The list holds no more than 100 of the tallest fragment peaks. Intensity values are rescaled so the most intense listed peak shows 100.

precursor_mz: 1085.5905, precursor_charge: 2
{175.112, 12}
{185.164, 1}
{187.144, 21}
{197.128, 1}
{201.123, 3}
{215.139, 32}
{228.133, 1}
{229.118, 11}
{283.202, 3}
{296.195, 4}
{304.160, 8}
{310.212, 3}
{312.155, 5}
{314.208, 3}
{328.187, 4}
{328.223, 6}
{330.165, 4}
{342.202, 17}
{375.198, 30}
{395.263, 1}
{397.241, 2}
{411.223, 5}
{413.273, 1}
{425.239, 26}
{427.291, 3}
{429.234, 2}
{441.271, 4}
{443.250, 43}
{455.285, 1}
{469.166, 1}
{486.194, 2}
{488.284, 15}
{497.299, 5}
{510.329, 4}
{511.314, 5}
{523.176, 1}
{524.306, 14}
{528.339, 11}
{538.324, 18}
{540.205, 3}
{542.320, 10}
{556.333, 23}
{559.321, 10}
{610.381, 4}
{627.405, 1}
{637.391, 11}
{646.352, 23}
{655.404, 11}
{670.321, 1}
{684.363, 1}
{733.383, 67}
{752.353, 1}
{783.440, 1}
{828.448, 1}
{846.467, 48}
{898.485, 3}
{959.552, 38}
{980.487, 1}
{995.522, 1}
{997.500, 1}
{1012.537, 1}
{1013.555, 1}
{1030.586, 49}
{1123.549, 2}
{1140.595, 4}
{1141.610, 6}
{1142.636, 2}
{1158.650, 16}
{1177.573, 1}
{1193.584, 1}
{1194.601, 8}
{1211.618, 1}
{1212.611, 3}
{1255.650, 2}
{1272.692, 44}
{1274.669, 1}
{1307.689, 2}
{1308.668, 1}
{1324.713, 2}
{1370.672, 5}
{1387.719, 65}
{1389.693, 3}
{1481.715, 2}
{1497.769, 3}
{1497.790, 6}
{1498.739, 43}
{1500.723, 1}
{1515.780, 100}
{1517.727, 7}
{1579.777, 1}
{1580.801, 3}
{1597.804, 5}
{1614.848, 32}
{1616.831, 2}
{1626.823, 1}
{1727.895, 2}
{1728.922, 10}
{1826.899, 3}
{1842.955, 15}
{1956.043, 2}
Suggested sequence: TLLDLVQDNQALLSSAIAER
Assignment confidence: 99%
Next best: n/a
Molecular formula: C93H160N26O33 | Monoisotopic mass: 2169.1641 Da | Error: +1.1 ppm | Matched intensity: 85% | Cleavages seen: 17 of 19 | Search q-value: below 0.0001 | Taxon: Sordaria macrospora | Measured neutral mass: 2169.166 Da
Interpreted peaks:
a2+: 187.144
b2-H2O+: 197.128
int. LS: 201.123
b2+: 215.139
int. VQ: 228.133
int. LD: 229.118
int. LLS-H2O: 296.195
y2+: 304.160
b3-H2O+: 310.212
int. LLS: 314.208
int. DLV: 328.187
b3+: 328.223
int. LLD: 342.202
y3+: 375.198
b4-H2O+: 425.239
int. LDLV: 441.271
b4+: 443.250
int. LLDL: 455.285
int. QDNQ: 486.194
y4+: 488.284
a5+: 528.339
b5-H2O+: 538.324
b5+: 556.333
y5+: 559.321
a6+: 627.405
b6-H2O+: 637.391
y6+: 646.352
b6+: 655.404
y7+: 733.383
y8+: 846.467
b8+: 898.485
y9+: 959.552
b9+: 1012.537
y10-NH3+: 1013.555
y10+: 1030.586
b10+: 1140.595
y11-NH3+: 1141.610
y11+: 1158.650
b11-NH3+: 1194.601
b11+: 1211.618
y12+: 1272.692
b12-NH3+: 1307.689
b12+: 1324.713
y13+: 1387.719
y14-H2O+: 1497.769
y14-NH3+: 1498.739
y14+: 1515.780
y15-NH3+: 1597.804
y15+: 1614.848
y17+: 1842.955
y18+: 1956.043

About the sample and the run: Source organism: Sordaria macrospora. Experimental condition: strain: R19027 (wild type); genotype: wild type; genome: PRJNA391581; material: mycelium; time: 7 days; medium: BMM liquid medium; method: trypsin digestion, pH 8. Proteolysis: trypsin.